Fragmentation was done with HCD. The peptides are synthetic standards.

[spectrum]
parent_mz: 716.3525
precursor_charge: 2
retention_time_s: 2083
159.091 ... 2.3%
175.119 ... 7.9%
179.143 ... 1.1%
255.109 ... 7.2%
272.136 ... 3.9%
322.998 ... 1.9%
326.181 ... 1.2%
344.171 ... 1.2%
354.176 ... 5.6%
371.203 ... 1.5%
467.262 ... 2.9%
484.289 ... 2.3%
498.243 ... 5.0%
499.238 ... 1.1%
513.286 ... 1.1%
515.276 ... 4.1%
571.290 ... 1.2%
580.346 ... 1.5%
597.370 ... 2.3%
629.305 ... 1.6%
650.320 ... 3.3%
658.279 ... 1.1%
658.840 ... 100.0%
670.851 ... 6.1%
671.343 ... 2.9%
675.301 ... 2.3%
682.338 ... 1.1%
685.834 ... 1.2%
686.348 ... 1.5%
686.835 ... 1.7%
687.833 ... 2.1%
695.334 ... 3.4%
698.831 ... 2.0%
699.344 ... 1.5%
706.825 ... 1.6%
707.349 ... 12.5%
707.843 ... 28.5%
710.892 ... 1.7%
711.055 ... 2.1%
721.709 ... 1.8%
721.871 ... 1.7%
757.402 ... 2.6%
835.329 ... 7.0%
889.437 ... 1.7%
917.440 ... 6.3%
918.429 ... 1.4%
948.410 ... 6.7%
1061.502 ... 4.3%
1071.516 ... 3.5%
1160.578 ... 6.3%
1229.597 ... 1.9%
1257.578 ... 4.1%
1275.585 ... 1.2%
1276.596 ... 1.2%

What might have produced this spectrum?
{"DRVLLC(+57.02)C(+57.02)PGWR": "confident, 99%"}

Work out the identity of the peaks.
y1 +R (175.119) | y4 +PGW (515.276) | y5 +C(+57.02) (675.301) | y6 +C(+57.02) (835.329) | y7 +L (948.410) | y8 +L (1061.502) | y9 +V (1160.578) | y10^2 +R (658.840) | b2 +DR (272.136) | b3 +V (371.203) | b4 +L (484.289) | b5 +L (597.370) | b6 +C(+57.02) (757.402) | b7 +C(+57.02) (917.440) | b9 +PG (1071.516) | b10 +W (1257.578) | b10^2 (629.305) | y2-17 (344.171) | y4-17 (498.243) | y5-17 (658.279) | y10-17^2 (650.320) | b2-17 (255.109) | b3-17 (354.176) | b4-17 (467.262) | b5-17 (580.346) | b8-17^2 (499.238) | a7 (889.437) | a10 (1229.597) | prec-18^2 (707.349) | prec-17^2 (707.843) | W immonium (159.091)

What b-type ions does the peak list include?
b2, b3, b4, b5, b6, b7, b9 and b10.